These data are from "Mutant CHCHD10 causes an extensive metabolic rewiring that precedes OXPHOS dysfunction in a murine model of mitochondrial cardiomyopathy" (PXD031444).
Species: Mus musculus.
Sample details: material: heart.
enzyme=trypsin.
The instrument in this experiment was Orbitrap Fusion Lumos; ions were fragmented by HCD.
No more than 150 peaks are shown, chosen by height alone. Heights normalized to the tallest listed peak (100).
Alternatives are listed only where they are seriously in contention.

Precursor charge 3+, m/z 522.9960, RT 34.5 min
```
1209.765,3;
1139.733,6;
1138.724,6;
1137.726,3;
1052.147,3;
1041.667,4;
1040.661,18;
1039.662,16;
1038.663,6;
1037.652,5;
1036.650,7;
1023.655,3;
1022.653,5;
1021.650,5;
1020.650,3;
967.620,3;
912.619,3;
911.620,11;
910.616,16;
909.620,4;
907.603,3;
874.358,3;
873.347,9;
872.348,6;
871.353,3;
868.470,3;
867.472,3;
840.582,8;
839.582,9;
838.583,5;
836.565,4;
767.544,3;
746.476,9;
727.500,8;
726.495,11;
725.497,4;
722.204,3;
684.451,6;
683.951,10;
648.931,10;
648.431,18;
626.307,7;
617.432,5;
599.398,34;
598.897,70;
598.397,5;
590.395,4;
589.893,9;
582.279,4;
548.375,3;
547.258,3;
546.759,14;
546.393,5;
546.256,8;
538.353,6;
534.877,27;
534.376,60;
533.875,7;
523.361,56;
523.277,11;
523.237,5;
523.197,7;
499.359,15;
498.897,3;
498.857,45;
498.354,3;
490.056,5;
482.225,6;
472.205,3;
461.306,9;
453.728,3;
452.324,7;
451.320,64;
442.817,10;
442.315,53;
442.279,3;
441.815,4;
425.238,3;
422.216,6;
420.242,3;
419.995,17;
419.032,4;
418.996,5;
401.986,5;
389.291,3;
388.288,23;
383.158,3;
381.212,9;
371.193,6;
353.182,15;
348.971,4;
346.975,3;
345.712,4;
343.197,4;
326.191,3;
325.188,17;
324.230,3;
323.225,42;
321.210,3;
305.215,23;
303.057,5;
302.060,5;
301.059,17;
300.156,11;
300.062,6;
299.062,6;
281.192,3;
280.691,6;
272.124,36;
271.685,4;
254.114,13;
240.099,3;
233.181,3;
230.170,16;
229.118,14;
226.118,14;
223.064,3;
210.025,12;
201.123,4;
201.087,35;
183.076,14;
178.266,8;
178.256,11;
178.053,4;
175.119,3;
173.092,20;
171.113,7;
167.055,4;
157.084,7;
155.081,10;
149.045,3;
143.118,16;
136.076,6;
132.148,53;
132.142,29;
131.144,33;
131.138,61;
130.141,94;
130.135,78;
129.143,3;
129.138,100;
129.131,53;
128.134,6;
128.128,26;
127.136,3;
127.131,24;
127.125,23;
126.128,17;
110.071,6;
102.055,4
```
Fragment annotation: 451.32 -> y1+ +K(tmtpro); 442.32 -> y2++ +K(tmtpro); 498.86 -> y3++ +L; 534.38 -> y4++ +A; 598.90 -> y5++ +E; 648.43 -> y6++ +V; 683.95 -> y7++ +A; 201.09 -> b2+ +EA; 272.12 -> b3+ +A; 371.19 -> b4+ +V; 589.89 -> y5-H2O++; 183.08 -> b2-H2O+; 254.11 -> b3-H2O+; 353.18 -> b4-H2O+; 482.23 -> b5-H2O+; 102.06 -> a1+; 173.09 -> a2+; 343.20 -> a4+; 143.12 -> AV-CO internal; 171.11 -> AV internal; 201.12 -> VE-CO internal; 229.12 -> VE internal; 300.16 -> AVE internal; 546.39 -> LK(tmtpro) internal; 617.43 -> ALK(tmtpro) internal; 746.48 -> EALK(tmtpro) internal; 305.22 -> tag ion; 126.13 -> tag reporter; 127.13 -> tag reporter; 127.13 -> tag reporter; 127.14 -> tag reporter; 128.13 -> tag reporter; 128.13 -> tag reporter; 129.13 -> tag reporter; 129.14 -> tag reporter; 129.14 -> tag reporter; 130.14 -> tag reporter; 130.14 -> tag reporter; 131.14 -> tag reporter; 131.14 -> tag reporter; 132.14 -> tag reporter; 132.15 -> tag reporter; 442.82 -> y2++ 13C; 452.32 -> y1+ 13C; 499.36 -> y3++ 13C; 534.88 -> y4++ 13C; 590.40 -> y5-H2O++ 13C; 599.40 -> y5++ 13C; 648.93 -> y6++ 13C; 684.45 -> y7++ 13C
Candidates:
#1 EAAVEALK(tmtpro)K(tmtpro) (confidence 0.99)
Modified residues: a TMTpro tag on K8 and a TMTpro tag on K9
Precursor error: +1.5 ppm
Order taken from the database: E1-A2